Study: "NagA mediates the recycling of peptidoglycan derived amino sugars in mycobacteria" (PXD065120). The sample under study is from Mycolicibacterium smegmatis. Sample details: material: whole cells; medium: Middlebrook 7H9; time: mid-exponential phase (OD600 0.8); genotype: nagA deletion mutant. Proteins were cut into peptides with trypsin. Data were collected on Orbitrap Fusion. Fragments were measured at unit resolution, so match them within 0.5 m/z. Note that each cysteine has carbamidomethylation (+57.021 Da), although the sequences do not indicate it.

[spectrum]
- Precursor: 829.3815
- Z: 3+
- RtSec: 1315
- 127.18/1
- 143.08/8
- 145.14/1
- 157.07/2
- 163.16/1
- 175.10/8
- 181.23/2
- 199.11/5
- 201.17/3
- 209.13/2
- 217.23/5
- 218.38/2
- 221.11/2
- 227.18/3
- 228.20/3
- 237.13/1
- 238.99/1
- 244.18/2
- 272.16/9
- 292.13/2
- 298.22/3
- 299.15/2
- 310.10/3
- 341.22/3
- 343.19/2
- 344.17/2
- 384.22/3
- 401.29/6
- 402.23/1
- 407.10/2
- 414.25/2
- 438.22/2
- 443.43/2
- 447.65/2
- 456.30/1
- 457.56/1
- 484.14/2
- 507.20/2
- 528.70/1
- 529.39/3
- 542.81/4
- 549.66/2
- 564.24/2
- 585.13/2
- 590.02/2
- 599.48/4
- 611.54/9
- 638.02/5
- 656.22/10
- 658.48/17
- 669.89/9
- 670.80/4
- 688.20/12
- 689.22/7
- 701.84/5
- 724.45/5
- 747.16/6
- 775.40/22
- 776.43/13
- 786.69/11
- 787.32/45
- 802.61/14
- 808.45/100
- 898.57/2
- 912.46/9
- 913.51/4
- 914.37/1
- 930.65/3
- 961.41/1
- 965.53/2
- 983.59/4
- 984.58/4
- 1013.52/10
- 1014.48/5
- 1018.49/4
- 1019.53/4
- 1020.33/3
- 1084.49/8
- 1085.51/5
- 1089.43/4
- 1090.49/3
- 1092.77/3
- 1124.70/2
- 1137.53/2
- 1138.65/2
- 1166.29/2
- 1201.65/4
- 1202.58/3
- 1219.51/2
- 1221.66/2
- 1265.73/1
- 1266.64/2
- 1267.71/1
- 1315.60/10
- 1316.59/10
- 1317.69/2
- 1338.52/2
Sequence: RVAGSM[+15.9949]VASGDM[+15.9949]AHATHPNYPER (near certain, 98%)
Modifications: oxidation on M6 and oxidation on M12 | Share of listed intensity explained: 21% | Bonds covered: 8 of 22 | From protein: Probable M18 family aminopeptidase 2 (apeB, I7FLC6) | Residues: 292-314 | Observed mass: 2485.123 Da | Residues whose order the peaks leave open: R1-A13, P18-N19, P21-E22
Labelled peaks: 175.10 = y1; 201.17 = y3(2+); 228.20 = a2; 401.29 = y3; 402.23 = y3 M+1; 542.81 = y9(2+); 564.24 = y4; 611.54 = y10(2+); 775.40 = y6; 776.43 = y6 M+1; 912.46 = y7; 913.51 = y7 M+1; 1013.52 = y8; 1014.48 = y8 M+1; 1084.49 = y9; 1085.51 = y9 M+1; 1221.66 = y10